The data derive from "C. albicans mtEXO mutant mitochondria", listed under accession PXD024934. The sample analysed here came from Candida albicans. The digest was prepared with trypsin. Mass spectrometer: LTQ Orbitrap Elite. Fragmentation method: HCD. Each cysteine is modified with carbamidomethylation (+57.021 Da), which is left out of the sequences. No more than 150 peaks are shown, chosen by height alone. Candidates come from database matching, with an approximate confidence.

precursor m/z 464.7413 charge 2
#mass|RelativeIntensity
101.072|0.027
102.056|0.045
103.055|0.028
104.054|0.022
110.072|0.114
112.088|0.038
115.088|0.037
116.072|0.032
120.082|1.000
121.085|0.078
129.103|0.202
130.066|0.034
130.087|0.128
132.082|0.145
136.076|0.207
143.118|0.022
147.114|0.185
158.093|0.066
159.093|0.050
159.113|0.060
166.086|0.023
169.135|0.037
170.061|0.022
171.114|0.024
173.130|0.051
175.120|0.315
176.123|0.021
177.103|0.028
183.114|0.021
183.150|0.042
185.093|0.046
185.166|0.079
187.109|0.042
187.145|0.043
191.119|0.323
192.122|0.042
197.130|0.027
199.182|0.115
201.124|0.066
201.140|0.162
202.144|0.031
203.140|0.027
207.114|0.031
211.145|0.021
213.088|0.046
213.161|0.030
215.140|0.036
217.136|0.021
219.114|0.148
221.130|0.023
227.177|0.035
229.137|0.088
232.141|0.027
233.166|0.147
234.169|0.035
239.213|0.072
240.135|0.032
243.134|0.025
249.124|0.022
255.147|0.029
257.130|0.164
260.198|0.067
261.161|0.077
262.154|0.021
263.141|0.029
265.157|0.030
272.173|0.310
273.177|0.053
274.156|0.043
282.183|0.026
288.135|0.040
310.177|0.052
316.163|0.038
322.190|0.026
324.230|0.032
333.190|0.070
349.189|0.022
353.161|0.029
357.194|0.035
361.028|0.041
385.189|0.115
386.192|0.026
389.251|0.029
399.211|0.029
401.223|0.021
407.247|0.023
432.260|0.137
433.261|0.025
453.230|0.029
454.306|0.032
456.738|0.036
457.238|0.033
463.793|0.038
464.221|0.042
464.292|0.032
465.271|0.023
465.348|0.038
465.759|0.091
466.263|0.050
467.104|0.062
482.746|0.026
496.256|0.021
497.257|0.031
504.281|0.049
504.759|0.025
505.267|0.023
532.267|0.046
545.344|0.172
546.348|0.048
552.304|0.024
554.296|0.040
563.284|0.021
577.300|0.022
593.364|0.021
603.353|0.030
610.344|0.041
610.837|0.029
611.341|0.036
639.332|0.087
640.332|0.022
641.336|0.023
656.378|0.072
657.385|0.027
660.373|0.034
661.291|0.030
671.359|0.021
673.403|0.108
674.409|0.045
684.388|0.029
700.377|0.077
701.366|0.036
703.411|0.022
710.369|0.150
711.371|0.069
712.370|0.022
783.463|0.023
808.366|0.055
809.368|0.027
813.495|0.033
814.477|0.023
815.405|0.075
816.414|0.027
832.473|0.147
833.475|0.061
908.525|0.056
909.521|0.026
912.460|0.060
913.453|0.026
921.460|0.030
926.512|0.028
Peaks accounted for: 175.120 y1, 322.190 y2, 453.230 y3, 552.304 y4, 639.332 y5, 710.369 y6, 219.114 b2, 158.093 y1-NH3, 191.119 a2, 262.154 a3, 104.054 imm M, 112.088 imm R-NH3, 120.082 imm F, 121.085 imm F isotope, 176.123 y1 isotope, 192.122 a2 isotope, 640.332 y5 isotope, 711.371 y6 isotope, 712.370 y6 2nd isotope
Peptide: AFASVMFR
Certainty: confident, 99%
Elemental formula: C43H65N11O10S
Theoretical neutral mass: 927.4637 Da
Share of listed intensity explained: 27%
Bonds covered: 6 of 7
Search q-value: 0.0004
Source protein: TOG domain-containing protein (CAALFM_C108110WA, A0A1D8PEA9)
Observed mass: 927.468 Da
Order not fixed by the main ion series: A1-F2